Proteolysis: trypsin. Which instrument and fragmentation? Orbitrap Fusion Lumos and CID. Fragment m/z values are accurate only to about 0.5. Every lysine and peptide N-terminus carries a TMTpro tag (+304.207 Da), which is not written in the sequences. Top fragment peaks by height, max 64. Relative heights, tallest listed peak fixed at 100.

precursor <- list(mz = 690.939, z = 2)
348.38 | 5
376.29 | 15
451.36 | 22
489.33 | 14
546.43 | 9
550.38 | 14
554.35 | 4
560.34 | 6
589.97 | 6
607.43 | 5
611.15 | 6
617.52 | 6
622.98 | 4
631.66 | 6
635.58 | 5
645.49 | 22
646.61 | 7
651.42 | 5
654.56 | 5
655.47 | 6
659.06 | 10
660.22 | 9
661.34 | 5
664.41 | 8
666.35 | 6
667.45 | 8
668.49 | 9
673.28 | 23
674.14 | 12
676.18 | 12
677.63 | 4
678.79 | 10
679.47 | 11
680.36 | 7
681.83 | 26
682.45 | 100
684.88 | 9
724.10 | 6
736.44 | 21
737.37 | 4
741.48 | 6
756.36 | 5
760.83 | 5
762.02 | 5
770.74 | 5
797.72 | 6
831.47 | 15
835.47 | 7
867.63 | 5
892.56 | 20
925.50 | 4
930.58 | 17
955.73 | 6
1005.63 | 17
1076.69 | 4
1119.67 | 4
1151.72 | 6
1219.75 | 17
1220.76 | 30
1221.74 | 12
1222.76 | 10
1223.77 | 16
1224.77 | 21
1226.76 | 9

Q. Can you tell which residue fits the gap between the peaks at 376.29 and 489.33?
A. Spacing 113.04 -> leucine or isoleucine (L/I), residue mass 113.08.

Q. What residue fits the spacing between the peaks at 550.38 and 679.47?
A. It works out to 129.09, which fits glutamate (E) (residue mass 129.04).

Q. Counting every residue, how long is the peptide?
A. 8 residues in total.

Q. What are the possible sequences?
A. ALGVGEVK 99%

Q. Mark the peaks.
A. y1+ (451.36), y2+ (550.38), y3+ (679.47), y4+ (736.44), y5+ (835.47), y6+ (892.56), y7+ (1005.63), b1+ (376.29), b2+ (489.33), b3+ (546.43), b4+ (645.49), b6+ (831.47), b7+ (930.58), a1+ (348.38), a4+ (617.52), p-H2O++ (681.83), b4+ iso1 (646.61), y4+ iso1 (737.37)

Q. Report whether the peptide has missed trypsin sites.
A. Missed sites: 0.

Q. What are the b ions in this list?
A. b1, b2, b3, b4, b6 and b7.

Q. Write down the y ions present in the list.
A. y1, y2, y3, y4, y5, y6 and y7.

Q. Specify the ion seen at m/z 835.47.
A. The annotation at m/z 835.47 is y5+, which stands for the last 5 residues (VGEVK), charge 1+.